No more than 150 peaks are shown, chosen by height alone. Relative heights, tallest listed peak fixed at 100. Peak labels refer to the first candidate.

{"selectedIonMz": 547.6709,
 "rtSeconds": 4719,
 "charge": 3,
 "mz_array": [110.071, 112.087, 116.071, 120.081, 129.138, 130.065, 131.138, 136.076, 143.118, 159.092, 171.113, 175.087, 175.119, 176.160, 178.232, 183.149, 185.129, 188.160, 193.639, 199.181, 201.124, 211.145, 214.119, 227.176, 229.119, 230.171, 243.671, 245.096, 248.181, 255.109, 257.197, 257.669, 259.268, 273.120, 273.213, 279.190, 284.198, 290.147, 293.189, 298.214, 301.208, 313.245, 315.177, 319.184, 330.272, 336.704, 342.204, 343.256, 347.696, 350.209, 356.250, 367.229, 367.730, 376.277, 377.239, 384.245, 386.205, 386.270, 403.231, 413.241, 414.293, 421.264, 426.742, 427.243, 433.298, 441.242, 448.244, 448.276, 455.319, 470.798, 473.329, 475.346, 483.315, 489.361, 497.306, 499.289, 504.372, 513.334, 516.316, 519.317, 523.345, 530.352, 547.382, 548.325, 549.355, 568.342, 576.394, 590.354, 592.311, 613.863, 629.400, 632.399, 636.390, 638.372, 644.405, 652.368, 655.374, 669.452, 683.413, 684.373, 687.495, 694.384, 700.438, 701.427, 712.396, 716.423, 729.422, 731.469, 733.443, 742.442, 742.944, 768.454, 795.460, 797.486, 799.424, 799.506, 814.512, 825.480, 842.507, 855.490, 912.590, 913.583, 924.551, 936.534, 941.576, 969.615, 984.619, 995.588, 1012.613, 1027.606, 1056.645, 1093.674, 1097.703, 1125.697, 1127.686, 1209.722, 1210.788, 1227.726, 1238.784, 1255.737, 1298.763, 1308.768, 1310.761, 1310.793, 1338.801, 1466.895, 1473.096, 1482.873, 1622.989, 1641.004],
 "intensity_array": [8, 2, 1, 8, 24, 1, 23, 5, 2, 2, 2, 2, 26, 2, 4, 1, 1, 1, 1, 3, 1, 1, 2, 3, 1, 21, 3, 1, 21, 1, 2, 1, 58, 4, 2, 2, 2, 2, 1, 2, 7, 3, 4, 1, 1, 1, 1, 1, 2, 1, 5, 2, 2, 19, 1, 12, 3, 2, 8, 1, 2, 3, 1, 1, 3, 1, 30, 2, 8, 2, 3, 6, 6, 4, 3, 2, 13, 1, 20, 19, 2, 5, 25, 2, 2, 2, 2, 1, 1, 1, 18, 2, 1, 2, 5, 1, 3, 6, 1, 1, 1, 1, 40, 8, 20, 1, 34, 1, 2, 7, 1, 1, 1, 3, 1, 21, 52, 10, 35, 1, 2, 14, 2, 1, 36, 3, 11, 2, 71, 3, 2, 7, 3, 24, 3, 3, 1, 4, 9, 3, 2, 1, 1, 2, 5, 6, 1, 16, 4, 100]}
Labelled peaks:
y1+ 175.119
y2+ 290.147
y3+ 403.231
y4+ 516.316
y5+ 629.400
y6+ 700.438
y7+ 799.506
y8+ 912.590
y9+ 969.615
y10+ 1056.645
y11+ 1127.686
y12+ 1255.737
b1+ 386.270
b1++ 193.639
b2++ 257.669
b3++ 293.189
b4++ 336.704
b5+ 729.422
b6+ 842.507
b7+ 941.576
b8+ 1012.613
b9+ 1125.697
b10+ 1238.784
b12+ 1466.895
y2-NH3+ 273.120
y3-NH3+ 386.205
y4-NH3+ 499.289
y6-NH3+ 683.413
b2-NH3+ 497.306
b3-NH3+ 568.342
b4-NH3+ 655.374
b5-NH3+ 712.396
b6-NH3+ 825.480
b6-NH3++ 413.241
b7-NH3+ 924.551
b8-NH3+ 995.588
a5+ 701.427
a6+ 814.512
a7+ 913.583
a8+ 984.619
a9+ 1097.703
a10+ 1210.788
p+ 1641.004
int GI-CO 143.118
int GI 171.113
int AI 185.129
int IL-CO 199.181
int LD-CO 201.124
int IL 227.176
int LD 229.119
int IVA 284.198
int AIL 298.214
int LLD 342.204
immonium R-NH3 112.087
whole tag 230.171
reporter 129.138
reporter 131.138
Rank 1: [TMT6plex]-RQASGIVAILLDR (99%)
PTMs: a TMT 6/10/11-plex tag on the N-terminus; Molecular formula: C69[13C]4H130N21[15N]O20; Mass error: -1.7 ppm; Bond coverage: 12 of 12; Measured neutral mass: 1639.991 Da; Order taken from the database: none

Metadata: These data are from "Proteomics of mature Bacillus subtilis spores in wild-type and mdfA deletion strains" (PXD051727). The sample was obtained from Bacillus subtilis PY79. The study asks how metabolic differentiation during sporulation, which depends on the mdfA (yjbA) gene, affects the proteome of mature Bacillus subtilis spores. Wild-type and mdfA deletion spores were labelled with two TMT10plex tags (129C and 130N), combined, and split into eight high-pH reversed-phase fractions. The proteins were cleaved with trypsin. Acquisition instrument: Orbitrap Fusion.